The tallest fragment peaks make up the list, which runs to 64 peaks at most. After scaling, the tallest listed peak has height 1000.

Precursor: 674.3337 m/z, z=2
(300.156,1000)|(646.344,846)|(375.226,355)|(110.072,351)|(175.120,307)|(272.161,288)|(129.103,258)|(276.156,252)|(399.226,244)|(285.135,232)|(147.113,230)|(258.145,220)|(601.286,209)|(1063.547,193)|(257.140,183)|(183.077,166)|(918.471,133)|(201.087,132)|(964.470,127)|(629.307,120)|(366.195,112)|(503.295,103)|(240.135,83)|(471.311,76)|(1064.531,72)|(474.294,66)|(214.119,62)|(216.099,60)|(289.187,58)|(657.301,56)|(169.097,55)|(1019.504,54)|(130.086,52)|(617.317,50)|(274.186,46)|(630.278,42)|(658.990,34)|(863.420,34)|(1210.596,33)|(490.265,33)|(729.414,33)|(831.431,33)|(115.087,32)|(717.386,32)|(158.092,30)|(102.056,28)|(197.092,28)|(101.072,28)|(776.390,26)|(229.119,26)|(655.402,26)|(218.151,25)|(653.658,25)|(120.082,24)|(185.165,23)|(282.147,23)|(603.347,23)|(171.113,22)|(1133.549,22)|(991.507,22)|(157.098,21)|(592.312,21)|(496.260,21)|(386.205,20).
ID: HFVTSSADQTVR
Estimated probability: 99%
Other candidates: none in contention
Modified residues: none
Calculated monoisotopic mass: 1346.6579 Da
Explained intensity: 27%
Bond coverage: 8 of 11
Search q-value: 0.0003
Protein match: WD repeat containing protein 2 (NCU03944, Q7RZB7)
Protein positions: 246-257
Protein's organism: Neurospora crassa
Neutral mass: 1346.653 Da
Order not shown by the fragments: S6-D8, Q9-T10
Annotation:
m/z 101.072: imm(Q)
m/z 110.072: imm(H)
m/z 120.082: imm(F)
m/z 158.092: y1-17
m/z 175.120: y1
m/z 257.140: a2
m/z 274.186: y2
m/z 285.135: b2
m/z 366.195: b3-18
m/z 503.295: y4
m/z 601.286: y5-17
m/z 776.390: y7
m/z 863.420: y8
m/z 964.470: y9
m/z 1063.547: y10
m/z 1210.596: y11

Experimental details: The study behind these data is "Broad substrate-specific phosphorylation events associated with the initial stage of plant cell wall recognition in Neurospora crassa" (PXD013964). Sample source (organism): Neurospora crassa. The proteins were cleaved with trypsin. Instrument for these spectra: Q Exactive.